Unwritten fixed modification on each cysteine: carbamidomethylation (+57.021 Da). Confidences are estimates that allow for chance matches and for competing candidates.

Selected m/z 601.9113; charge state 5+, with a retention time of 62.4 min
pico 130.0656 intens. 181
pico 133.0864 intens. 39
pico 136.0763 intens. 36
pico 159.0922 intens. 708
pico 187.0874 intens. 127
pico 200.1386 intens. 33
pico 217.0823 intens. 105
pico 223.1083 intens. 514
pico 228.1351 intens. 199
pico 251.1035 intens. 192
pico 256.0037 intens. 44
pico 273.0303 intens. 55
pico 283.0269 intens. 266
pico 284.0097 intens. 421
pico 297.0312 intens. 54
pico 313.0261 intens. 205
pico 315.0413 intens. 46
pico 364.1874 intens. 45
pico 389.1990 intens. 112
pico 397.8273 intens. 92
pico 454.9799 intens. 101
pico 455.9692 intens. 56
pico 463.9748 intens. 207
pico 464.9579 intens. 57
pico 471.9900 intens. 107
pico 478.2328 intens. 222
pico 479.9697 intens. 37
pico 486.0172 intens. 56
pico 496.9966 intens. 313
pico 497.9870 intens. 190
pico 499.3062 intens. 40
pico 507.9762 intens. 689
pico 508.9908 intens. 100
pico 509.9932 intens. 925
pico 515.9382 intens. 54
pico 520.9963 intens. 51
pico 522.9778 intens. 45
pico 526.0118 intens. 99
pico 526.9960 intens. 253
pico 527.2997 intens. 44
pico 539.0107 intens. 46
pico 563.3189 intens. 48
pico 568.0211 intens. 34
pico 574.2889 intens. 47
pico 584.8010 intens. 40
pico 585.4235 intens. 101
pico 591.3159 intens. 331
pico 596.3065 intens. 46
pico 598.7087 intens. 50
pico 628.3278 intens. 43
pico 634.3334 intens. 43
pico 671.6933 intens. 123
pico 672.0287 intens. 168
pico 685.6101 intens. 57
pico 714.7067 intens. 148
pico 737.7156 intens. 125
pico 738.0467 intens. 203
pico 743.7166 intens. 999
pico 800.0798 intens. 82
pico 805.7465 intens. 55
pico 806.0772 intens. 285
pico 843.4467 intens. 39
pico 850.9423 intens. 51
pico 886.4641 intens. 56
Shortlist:
1. SYLNIWSELQAYIKEHHTTGLTWSK (fairly confident, 90%)
Monoisotopic mass: 3004.5083 Da; Mass error: +3.9 ppm; From protein: Adenylyl cyclase-associated protein 2 (CAP2, P40123); Protein's organism: Homo sapiens; Order not fixed by the main ion series: S1-Y2, L9-Q10, Y12-K25
What each peak is:
| m/z | ion |
|---|---|
| 136.0763 | imm Y |
| 159.0922 | imm W |
| 223.1083 | a2 |
| 251.1035 | b2 |
| 364.1874 | b3 |
| 478.2328 | b4 |
| 527.2997 | int LNIW |
| 563.3189 | a5 |
| 574.2889 | b5-NH3 |
| 591.3159 | b5 |
| 671.6933 | y17+++ |
| 672.0287 | y17+++ M+1 |
| 714.7067 | y18+++ |
| 743.7166 | y19+++ |
| 805.7465 | y20+++ |
| 843.4467 | y21+++ |
| 850.9423 | y14++ |
| 886.4641 | y15++ |

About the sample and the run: The biological material was derived from Homo sapiens. The digesting enzyme was trypsin. The data were collected using HCD fragmentation.